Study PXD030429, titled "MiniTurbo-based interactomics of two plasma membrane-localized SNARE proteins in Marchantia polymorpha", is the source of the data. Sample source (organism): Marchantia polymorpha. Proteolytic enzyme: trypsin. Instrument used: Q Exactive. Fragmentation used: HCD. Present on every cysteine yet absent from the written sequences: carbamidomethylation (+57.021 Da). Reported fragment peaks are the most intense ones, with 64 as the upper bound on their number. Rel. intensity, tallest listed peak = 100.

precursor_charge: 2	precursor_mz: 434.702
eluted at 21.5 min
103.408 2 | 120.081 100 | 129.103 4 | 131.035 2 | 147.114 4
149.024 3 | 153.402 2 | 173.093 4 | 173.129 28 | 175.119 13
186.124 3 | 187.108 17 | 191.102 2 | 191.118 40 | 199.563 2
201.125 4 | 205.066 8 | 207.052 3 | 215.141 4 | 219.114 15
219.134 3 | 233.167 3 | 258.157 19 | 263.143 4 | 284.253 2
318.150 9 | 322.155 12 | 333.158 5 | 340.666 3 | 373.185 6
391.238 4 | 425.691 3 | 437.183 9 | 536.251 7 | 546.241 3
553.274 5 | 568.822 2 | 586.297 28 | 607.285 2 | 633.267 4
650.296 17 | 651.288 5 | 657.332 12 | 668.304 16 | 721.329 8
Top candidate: FANVDM[+15.9949]R, 99%
Elemental formula: C36H57N11O12S; Order taken from the database: none
Peak identities: 175.12 is y1+, 322.16 is y2+, 437.18 is y3+, 536.25 is y4+, 650.30 is y5+, 721.33 is y6+, 219.11 is b2+, 333.16 is b3+, 258.16 is y2-CH4SO+, 373.19 is y3-CH4SO+, 586.30 is y5-CH4SO+, 633.27 is y5-NH3+, 657.33 is y6-CH4SO+, 191.12 is a2+, 120.08 is immonium F